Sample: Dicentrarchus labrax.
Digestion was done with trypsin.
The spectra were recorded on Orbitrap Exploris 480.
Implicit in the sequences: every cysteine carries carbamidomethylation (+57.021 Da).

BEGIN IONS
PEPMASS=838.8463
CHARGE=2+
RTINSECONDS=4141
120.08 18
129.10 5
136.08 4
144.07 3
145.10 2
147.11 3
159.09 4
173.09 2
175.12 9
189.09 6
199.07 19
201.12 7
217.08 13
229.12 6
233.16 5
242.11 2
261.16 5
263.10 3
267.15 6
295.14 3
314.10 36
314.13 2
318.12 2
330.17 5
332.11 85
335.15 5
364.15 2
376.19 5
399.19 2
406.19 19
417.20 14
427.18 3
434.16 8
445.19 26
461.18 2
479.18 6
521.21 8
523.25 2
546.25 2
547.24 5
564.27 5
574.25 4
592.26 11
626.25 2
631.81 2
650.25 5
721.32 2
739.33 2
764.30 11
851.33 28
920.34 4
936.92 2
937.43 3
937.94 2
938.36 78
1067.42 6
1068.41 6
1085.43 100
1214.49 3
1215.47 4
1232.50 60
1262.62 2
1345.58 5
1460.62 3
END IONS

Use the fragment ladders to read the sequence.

Neutral precursor mass: 1675.678 Da, from m/z 838.8463 at charge 2+.

Stepping through the y ions from the C-terminus, beginning from water plus a proton (19.018):
y1 175.12: +156.10 = R
y2 335.15: +160.03 = C(+57.02)
y3 406.19: +71.04 = A
y4 521.21: +115.02 = D
y5 650.25: +129.04 = E
y6 764.30: +114.05 = N
y7 851.33: +87.03 = S
y8 938.36: +87.03 = S
y9 1085.43: +147.07 = F
y10 1232.50: +147.07 = F
y11 1345.58: +113.08 = L/I
y12 1460.62: +115.04 = D
How far from the last y ion to MH+? 216.07 = tentatively D + T, or E + S, order unknown

b series, N-terminal end first, starting from the mass of a proton (1.007):
b2 217.08: +216.07 = tentatively D + T, or E + S, order unknown
b3 332.11: +115.03 = D
b4 445.19: +113.08 = L/I
b5 592.26: +147.07 = F
b6 739.33: +147.07 = F

Combined: <216.07>DLFFSSNEDACR. These steps give only the mass of each gap. Any L could be I.

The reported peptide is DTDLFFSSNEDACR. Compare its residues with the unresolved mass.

- DT: calculated 216.075, observed 216.07
Whole peptide: calculated 1675.678 Da, measured 1675.678.

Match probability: 0.99
Marked peaks: y1 (175.12); y2 (335.15); y3 (406.19); y4 (521.21); y5 (650.25); y6 (764.30); y7 (851.33); y8 (938.36); y9 (1085.43); y10 (1232.50); y11 (1345.58); y12 (1460.62); b2 (217.08); b3 (332.11); b4 (445.19); b5 (592.26); b6 (739.33); y2-NH3 (318.12); y8-NH3^2 (461.18); y9-H2O (1067.42); y9-NH3 (1068.41); y10-H2O (1214.49); y10-NH3 (1215.47); b2-H2O (199.07); b3-H2O (314.10); b4-H2O (427.18); b5-H2O (574.25); b6-H2O (721.32); a2 (189.09); a4 (417.20); a5 (564.27); internal-DL-CO (201.12); internal-DL (229.12); internal-LF-CO (233.16); internal-LF (261.16); internal-FF-CO (267.15); internal-FF (295.14); internal-TDL (330.17); internal-DLF (376.19); Imm-F (120.08)